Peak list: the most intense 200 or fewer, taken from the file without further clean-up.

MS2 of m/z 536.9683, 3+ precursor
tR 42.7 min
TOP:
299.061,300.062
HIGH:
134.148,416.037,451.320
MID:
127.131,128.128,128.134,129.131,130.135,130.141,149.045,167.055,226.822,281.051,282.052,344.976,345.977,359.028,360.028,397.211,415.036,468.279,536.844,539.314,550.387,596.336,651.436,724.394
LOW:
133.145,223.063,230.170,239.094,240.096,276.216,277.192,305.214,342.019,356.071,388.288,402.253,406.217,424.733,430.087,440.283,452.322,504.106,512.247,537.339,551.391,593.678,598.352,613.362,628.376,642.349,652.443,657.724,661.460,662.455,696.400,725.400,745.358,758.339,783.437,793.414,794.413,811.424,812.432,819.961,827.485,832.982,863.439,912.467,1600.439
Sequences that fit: {"(tmtpro)-YAGQSM(ox)TVK(tmtpro)": 0.99}
Modified residues: a TMTpro tag on the N-terminus, oxidation on M6 and a TMTpro tag on K9; Formula: C58[13C]14H119N13[15N]4O21S; Calculated mass: 1607.8838 Da; Error: -0.5 ppm; Share of listed intensity explained: 42%; Cleavages seen: 8 of 8; Source protein: Uncharacterized protein (Bd2383, Q6MKK5); Precursor neutral mass: 1607.883 Da; Residues the ladder does not order: none
What each peak is: reporter 127.131, reporter 128.128, reporter 128.134, reporter 129.131, reporter 130.135, reporter 130.141, reporter 133.145, reporter 134.148, whole tag 305.214, a1+ 440.283, y1+ 451.320, y1+ isotope 452.322, b1+ 468.279, b2+ 539.314, y2+ 550.387, y2+ isotope 551.391, b3+ 596.336, y3+ 651.436, y3+ isotope 652.443, a4+ 696.400, b4+ 724.394, b4+ isotope 725.400, a5+ 783.437, b5-H2O+ 793.414, b5-H2O+ isotope 794.413, b5+ 811.424, b5+ isotope 812.432

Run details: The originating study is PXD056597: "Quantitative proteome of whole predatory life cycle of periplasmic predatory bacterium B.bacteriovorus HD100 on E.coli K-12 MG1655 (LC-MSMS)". The sample originates from Bdellovibrio bacteriovorus HD100. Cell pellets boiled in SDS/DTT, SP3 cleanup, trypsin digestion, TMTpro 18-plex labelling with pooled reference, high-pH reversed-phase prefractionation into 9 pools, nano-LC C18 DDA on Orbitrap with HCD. The sample: strain: HD100 and K-12 MG1655; material: cell pellet; genotype: wild type; medium: Ca/HEPES buffer. Proteins were subjected to digestion with trypsin. The spectra were recorded on Orbitrap Fusion Lumos.